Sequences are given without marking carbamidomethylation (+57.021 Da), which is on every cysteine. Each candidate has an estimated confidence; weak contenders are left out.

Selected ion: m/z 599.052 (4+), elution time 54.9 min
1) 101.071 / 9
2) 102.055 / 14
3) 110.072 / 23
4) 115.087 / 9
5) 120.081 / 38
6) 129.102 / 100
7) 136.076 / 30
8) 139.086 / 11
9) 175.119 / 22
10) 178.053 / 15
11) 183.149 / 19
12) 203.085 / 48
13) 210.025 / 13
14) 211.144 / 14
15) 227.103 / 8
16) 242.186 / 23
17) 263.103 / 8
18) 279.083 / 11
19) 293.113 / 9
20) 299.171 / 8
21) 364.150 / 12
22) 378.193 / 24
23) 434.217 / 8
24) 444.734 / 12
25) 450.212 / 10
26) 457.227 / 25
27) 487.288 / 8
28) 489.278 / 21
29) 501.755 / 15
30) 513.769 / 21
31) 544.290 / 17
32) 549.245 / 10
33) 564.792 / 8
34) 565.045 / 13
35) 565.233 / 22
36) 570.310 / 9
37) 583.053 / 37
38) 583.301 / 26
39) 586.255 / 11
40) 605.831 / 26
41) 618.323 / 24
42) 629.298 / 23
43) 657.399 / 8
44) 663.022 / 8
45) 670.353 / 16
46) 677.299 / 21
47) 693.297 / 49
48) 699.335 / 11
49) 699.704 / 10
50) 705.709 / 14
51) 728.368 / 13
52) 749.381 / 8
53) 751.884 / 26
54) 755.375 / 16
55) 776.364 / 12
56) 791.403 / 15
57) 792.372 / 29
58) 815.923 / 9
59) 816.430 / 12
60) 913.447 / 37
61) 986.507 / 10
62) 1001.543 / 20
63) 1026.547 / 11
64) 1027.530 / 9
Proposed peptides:
- MM(ox)EEILKYEALIGTHESNIR	0.55
- M(ox)MEEILKYEALIGTHESNIR	0.45
The doubt is over which residue is modified.
From protein: Fibrinogen C-terminal domain-containing protein (FGG, A0ABI7YZQ5); Protein's organism: Felis catus
Ions assigned (top candidate): 102.055 -> immonium E, 110.072 -> immonium H, 136.076 -> immonium Y, 175.119 -> y1, 279.083 -> b2, 364.150 -> YEA internal, 378.193 -> y6++, 457.227 -> y8++, 489.278 -> y4, 513.769 -> y9++, 544.290 -> y14+++, 570.310 -> y10++, 583.053 -> prec-CH4SO++++, 583.301 -> prec-CH4SO++++ 13C, 586.255 -> b5-CH4SO, 605.831 -> y11++, 618.323 -> y5, 670.353 -> y12++, 699.335 -> b6-CH4SO, 705.709 -> y18+++, 751.884 -> y13++, 755.375 -> y6, 815.923 -> y14++, 816.430 -> y14++ 13C, 913.447 -> y8
Probable co-eluting peptide: LKSWFEPLVQDM(ox)QR [z=3] - 242.186 -> b2, 450.212 -> y3, 693.297 -> y5, 792.372 -> y6, 1001.543 -> b8

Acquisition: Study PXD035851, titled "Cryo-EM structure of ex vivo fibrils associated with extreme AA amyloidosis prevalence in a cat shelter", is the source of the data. organism=Felis catus. Experimental condition: strain: domestic short hair; material: kidney; health: AA amyloidosis with renal failure; setting: animal shelter. Digested with trypsin. Spectra were recorded on Q Exactive using HCD fragmentation.